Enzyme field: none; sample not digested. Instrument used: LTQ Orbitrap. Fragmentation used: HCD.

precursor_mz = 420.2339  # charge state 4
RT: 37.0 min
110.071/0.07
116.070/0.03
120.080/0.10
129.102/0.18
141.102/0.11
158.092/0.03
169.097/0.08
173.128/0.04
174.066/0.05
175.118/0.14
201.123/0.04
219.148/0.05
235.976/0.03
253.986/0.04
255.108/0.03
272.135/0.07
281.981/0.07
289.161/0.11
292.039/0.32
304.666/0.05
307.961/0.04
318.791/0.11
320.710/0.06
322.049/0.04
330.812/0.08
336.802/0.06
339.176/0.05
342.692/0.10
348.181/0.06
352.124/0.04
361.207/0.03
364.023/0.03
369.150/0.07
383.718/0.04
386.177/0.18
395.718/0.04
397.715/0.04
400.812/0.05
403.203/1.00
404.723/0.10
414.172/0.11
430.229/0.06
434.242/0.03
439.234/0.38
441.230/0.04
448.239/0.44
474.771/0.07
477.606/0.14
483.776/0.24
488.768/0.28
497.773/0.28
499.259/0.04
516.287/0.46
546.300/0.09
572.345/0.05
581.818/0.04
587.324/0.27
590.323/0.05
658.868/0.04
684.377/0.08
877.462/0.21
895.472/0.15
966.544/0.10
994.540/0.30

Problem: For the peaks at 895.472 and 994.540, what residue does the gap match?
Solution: Observed 99.068, residue mass 99.068, matched to valine (V).

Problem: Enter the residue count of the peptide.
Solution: It has 15 residues.

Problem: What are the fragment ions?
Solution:
m/z 110.07: H immonium
m/z 141.10: PA-CO internal
m/z 158.09: y1-NH3
m/z 169.10: PA internal
m/z 173.13: a2
m/z 175.12: y1
m/z 201.12: b2
m/z 272.14: y2-NH3
m/z 289.16: y2
m/z 304.67: b5^2+
m/z 342.69: y6^2+
m/z 361.21: b6^2+
m/z 386.18: y3-NH3
m/z 395.72: b7-H2O^2+
m/z 403.20: y3
m/z 404.72: b7^2+
m/z 439.23: b8-H2O^2+
m/z 448.24: b8^2+
m/z 488.77: b9-H2O^2+
m/z 497.77: b9^2+
m/z 499.26: y4-NH3
m/z 516.29: y4
m/z 546.30: b10^2+
m/z 581.82: b11^2+
m/z 587.32: y5
m/z 684.38: y6
m/z 877.46: b8-H2O
m/z 895.47: b8
m/z 966.54: a9
m/z 994.54: b9

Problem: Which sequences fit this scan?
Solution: LSHNRISSVPAINNR
Confidence: 99%

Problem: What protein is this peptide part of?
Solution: Prolargin (PRELP, P51888), residues 298 to 312.

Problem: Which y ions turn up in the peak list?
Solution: y1, y2, y3, y4, y5 and y6.

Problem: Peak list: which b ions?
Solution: b2, b5, b6, b7, b8, b9, b10 and b11.